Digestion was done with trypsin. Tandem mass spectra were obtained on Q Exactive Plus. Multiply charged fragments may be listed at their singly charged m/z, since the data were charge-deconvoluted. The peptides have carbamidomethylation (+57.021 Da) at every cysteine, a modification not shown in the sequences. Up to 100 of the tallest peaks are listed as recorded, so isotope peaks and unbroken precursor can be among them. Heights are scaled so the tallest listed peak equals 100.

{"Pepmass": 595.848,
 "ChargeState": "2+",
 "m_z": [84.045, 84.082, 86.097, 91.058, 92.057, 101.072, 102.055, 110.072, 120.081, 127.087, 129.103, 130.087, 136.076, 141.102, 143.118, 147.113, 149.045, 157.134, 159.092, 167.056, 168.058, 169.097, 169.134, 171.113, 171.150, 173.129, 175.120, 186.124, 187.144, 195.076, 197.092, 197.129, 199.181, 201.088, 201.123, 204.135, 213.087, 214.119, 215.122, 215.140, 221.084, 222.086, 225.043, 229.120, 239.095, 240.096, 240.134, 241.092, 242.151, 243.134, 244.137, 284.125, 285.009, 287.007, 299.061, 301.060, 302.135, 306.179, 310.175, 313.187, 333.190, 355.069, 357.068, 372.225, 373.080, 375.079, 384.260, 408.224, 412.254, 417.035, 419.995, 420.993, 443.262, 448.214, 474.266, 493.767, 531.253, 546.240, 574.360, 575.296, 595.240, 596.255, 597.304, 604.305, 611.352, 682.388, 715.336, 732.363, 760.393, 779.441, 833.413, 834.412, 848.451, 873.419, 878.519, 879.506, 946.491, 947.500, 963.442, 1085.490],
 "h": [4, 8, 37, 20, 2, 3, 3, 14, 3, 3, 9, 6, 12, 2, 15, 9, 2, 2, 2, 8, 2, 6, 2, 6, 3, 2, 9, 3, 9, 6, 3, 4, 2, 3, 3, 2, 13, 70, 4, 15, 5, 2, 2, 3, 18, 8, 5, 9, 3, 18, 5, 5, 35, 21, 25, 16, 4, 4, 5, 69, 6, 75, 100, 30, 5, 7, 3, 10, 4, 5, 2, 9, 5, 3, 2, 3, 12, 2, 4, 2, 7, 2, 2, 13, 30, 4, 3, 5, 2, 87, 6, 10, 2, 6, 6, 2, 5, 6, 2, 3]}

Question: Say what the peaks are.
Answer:
147.113  y1
204.135  y2
372.225  y4
443.262  y5
611.352  y7
306.179  y7^2
682.388  y8
779.441  y9
214.119  b2
313.187  b3
412.254  b4
129.103  y1-18
130.087  y1-17
197.092  b2-17
186.124  a2
384.260  a4
240.134  internal APA
408.224  internal PAPAA
84.082  imm(K-17)
215.122  b2 iso1

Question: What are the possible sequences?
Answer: VNVVPAPAAPAGK
Reliability: 0.99
Alternative assignments: none in contention

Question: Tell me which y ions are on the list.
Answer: y1, y2, y4, y5, y7, y8 and y9.

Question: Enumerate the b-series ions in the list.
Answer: b2, b3 and b4.